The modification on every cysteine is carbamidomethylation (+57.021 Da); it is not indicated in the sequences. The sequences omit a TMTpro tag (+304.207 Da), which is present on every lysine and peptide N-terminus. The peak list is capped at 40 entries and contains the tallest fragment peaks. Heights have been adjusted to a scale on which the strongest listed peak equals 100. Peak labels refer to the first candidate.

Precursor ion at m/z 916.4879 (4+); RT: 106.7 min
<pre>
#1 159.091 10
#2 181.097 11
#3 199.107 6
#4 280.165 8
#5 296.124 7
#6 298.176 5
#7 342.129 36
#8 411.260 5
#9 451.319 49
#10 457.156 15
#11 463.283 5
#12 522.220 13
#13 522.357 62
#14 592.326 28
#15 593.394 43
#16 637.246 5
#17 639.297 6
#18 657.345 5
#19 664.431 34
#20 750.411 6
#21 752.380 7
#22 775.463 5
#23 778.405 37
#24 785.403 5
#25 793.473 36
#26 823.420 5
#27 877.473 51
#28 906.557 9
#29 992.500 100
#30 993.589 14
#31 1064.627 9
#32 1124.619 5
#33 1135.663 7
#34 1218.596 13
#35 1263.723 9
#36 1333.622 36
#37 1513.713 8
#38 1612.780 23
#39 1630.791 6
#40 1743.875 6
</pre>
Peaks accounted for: 159.091 (Imm-W); 181.097 (internal-PT-18); 199.107 (internal-PT); 280.165 (internal-PTV-18); 298.176 (internal-PTV); 342.129 (internal-DPE); 411.260 (internal-PTVI); 451.319 (y1); 457.156 (internal-DPED); 463.283 (b2); 522.357 (y2); 592.326 (b3); 593.394 (y3); 639.297 (internal-PEDPTV); 664.431 (y4); 750.411 (a4); 775.463 (y5-18); 778.405 (b4); 793.473 (y5); 877.473 (b5); 906.557 (y6); 992.500 (b6); 993.589 (y7); 1064.627 (y8); 1135.663 (y9); 1218.596 (b8); 1263.723 (y11); 1333.622 (b9); 1513.713 (b11-18); 1612.780 (b12-18); 1630.791 (b12); 1743.875 (b13)
Possible peptides:
1. GTEWVDPEDPTVIAETELLGAAASIEAAAK: 99%
Calculated monoisotopic mass: 3661.9224 Da
Mass error: +0.0 ppm
Intensity explained: 93%
Bond coverage: 19 of 29
Measured neutral mass: 3661.922 Da
Residues the ladder does not order: G1-T2, P7-E8, P10-V12, A14-L19, G20-A21

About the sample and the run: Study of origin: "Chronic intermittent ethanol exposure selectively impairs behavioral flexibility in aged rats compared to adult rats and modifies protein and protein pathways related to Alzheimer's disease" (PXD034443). Sample organism: Rattus norvegicus. Sample details: material: hippocampus; time: young adult (8 weeks old at start); tmt mix: ethanol gavage and water gavage rats; fraction: 16. Enzyme used for proteolysis: trypsin. Instrument for these spectra: Q Exactive HF.